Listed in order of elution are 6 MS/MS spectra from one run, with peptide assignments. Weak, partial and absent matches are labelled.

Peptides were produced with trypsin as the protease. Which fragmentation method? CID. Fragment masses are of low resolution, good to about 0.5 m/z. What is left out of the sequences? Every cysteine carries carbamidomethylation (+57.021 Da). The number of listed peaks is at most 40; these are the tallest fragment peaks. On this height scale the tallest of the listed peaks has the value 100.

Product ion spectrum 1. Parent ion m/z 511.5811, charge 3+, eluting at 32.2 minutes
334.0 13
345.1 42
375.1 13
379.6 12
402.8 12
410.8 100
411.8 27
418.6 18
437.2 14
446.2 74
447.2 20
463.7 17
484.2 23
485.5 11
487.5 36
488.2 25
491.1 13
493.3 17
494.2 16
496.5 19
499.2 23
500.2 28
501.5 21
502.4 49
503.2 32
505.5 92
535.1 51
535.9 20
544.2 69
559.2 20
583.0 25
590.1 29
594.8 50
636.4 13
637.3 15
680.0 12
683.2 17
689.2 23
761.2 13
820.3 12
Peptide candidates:
1) RN(deam)DQDQDTITGLR [0.45]
2) RNDQDQ(deam)DTITGLR [0.25]
3) RNDQ(deam)DQDTITGLR [0.20]
Localization is not certain.
Precursor neutral mass: 1531.721 Da
Annotation, assuming the first:
| m/z | ion |
|---|---|
| 345.1 | y3 |
| 437.2 | b7++ |
| 446.2 | y4 |
| 447.2 | y4 13C |
| 487.5 | b8++ |
| 505.5 | precursor-H2O+++ |
| 535.1 | b9-H2O++ |
| 544.2 | b9++ |
| 559.2 | y5 |
| 594.8 | b10++ |
| 680.0 | b12++ or y12-H2O++ |
| 689.2 | y12++ |

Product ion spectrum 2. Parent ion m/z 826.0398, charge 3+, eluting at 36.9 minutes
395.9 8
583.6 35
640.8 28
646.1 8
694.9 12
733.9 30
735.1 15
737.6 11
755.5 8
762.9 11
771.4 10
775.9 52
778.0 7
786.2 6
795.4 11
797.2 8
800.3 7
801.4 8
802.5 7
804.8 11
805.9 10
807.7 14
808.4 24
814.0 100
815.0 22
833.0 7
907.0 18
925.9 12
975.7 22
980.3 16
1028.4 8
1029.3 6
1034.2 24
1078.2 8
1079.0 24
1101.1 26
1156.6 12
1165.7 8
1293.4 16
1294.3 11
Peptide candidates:
1) QFHLHWGSSDDHGSEHTVDGVK via the M+1 peak [0.90]
Theoretical neutral mass: 2474.0999 Da
Cleavages seen: 8 of 21
Precursor neutral mass: 2475.098 Da (M+1 peak)
Annotation:
| m/z | ion |
|---|---|
| 583.6 | y11++ |
| 640.8 | y12++ |
| 755.5 | y7 |
| 804.8 | y16-H2O++ |
| 814.0 | y16++ |
| 907.0 | y17++ |
| 975.7 | y18++ |
| 980.3 | b17++ |
| 1028.4 | y10 |
| 1029.3 | y10 13C |
| 1078.2 | b19-H2O++ |

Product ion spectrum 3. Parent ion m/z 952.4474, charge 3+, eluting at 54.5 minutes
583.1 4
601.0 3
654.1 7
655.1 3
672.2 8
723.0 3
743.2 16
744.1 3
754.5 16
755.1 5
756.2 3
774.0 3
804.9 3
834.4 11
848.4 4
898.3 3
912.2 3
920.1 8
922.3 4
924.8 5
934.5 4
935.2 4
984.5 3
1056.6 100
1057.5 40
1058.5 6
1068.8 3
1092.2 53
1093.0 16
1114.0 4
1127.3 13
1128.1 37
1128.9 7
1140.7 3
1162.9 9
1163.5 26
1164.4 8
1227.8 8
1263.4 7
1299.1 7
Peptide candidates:
1) EEAAEAAAPASQNGDDLENLEDPEKLK via the M+1 peak [0.80]
2) EEAAEAAAPASQN(deam)GDDLENLEDPEKLK [0.10]
The extra dalton could be deamidation or an isotope peak.
Precursor neutral mass: 2854.320 Da (M+1 peak)
Annotation, assuming the first:
| m/z | ion |
|---|---|
| 672.2 | b7 |
| 743.2 | b8 |
| 744.1 | b8 13C |
| 1056.6 | y19++ |
| 1092.2 | y20++ |
| 1127.3 | y21++ |
| 1163.5 | y22++ |
| 1227.8 | y23++ |

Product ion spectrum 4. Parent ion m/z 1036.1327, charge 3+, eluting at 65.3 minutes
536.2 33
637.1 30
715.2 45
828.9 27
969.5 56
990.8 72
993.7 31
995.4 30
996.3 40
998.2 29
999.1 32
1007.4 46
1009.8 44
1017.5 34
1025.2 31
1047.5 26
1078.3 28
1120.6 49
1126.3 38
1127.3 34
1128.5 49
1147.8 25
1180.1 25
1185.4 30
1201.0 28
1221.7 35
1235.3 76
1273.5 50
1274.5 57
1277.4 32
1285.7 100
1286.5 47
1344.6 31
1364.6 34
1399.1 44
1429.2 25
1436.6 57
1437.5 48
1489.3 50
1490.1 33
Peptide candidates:
1) KYQEDFENMKDQIYFMQTETPEYK via the M+1 peak [0.80]
Precursor neutral mass: 3105.376 Da (M+1 peak)
Annotation:
| m/z | ion |
|---|---|
| 536.2 | y4 |
| 637.1 | y5 |
| 990.8 | b15++ |
| 995.4 | y8 |
| 1126.3 | y9 |
| 1127.3 | y9 13C |
| 1147.8 | y18++ |
| 1185.4 | b9 |
| 1221.7 | y19++ |
| 1235.3 | b19++ |
| 1273.5 | y10 |
| 1285.7 | b20++ |
| 1436.6 | y11 |
| 1437.5 | y11 13C |
| 1489.3 | y23++ |

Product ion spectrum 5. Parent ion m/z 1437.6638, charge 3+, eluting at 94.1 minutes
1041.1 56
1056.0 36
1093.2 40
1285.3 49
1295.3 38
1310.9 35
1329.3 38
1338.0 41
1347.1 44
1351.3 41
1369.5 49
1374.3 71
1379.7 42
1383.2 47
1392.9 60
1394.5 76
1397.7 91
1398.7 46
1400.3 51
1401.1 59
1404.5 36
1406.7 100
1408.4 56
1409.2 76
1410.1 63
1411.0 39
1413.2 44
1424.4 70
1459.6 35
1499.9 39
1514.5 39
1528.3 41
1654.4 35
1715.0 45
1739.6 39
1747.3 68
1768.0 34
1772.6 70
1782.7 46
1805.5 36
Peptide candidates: unassigned
Precursor neutral mass: 4309.970 Da

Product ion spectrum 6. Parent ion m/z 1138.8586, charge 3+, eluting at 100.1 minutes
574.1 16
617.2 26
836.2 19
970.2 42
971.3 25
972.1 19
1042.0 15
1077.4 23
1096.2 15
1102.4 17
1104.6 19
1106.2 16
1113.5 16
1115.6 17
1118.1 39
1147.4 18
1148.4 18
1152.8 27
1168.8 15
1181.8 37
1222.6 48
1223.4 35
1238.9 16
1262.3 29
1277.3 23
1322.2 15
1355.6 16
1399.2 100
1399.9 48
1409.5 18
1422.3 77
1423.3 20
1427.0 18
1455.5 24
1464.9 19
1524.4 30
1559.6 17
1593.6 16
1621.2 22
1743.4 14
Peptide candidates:
1) DIEQMPQQPTYVQALFDFDPQEDGELGFR via the M+1 peak [0.85]
Theoretical neutral mass: 3412.5558 Da
Cleavages seen: 10 of 28
Precursor neutral mass: 3413.554 Da (M+1 peak)
Annotation:
| m/z | ion |
|---|---|
| 574.1 | y10++ |
| 617.2 | b5 |
| 836.2 | y14++ |
| 970.2 | b8 |
| 971.3 | b8 13C |
| 1042.0 | y18++ |
| 1147.4 | y10 |
| 1222.6 | y21++ |
| 1262.3 | y11 |
| 1399.2 | y24++ |
| 1409.5 | y12 |
| 1455.5 | y25-H2O++ |
| 1464.9 | y25++ |
| 1524.4 | y13 |
| 1593.6 | y27++ |